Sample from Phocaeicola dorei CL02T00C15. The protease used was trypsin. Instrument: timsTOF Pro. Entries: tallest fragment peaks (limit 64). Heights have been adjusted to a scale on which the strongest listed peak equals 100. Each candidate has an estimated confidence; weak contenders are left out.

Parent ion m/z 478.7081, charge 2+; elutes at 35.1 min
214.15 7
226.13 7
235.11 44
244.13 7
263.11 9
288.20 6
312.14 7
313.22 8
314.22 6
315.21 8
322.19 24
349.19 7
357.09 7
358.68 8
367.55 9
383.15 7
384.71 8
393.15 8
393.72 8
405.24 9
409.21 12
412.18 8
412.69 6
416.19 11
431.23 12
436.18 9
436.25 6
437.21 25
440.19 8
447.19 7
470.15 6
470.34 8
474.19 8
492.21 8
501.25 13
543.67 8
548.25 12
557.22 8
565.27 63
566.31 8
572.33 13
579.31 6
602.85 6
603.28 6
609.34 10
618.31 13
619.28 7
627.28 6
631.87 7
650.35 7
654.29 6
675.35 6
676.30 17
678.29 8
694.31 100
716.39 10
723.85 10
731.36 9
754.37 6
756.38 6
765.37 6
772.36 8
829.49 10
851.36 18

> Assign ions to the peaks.
322.19	y2 +FR
437.21	y3 +D
565.27	y4 +Q
694.31	y5 +E
548.25	y4-NH3
676.30	y5-H2O
235.11	a2

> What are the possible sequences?
1) DFEQDFR, 0.98

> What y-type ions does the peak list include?
y2, y3, y4 and y5.